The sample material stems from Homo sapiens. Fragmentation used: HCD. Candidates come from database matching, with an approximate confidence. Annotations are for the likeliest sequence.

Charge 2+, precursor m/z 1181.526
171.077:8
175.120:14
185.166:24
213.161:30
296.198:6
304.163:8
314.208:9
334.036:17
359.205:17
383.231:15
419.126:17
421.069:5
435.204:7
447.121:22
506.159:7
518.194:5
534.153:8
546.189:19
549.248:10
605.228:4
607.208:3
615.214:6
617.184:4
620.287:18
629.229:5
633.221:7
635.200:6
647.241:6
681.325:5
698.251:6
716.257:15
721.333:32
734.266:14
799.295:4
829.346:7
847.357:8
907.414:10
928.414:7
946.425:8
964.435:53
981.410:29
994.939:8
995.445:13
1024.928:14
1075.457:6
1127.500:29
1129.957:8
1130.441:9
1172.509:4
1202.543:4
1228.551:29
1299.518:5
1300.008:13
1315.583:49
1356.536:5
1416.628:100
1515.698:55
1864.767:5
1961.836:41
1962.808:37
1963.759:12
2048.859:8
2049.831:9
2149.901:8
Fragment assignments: 175.120 y1, 185.166 IV-CO internal, 213.161 IV internal, 296.198 IVT-H2O internal, 304.163 y2, 314.208 IVT internal, 435.204 y3, 549.248 y4, 620.287 y5, 716.257 b6-H2O, 721.333 y6, 734.266 b6, 847.357 b7, 907.414 y7, 928.414 b8-H2O, 946.425 b8, 964.435 y8, 1127.500 y9, 1172.509 p-H2O++, 1228.551 y10, 1315.583 y11, 1416.628 y12, 1515.698 y13
Interpretation: [+43.0058]-VSSPC[+57.0215]C[+57.0215]IVTSTYGWTANMER
Confidence: 0.99
Modified residues: carbamylation on the N-terminus, carbamidomethylation on C5 and carbamidomethylation on C6
Molecular formula: C98H152N28O34S3
Calculated monoisotopic mass: 2361.0188 Da
Share of listed intensity explained: 55%
Protein: Heat shock protein HSP 90-beta (HSP90AB1, P08238)
Residues: 585-604
Organism: Homo sapiens
Residues the ladder does not order: V1-C6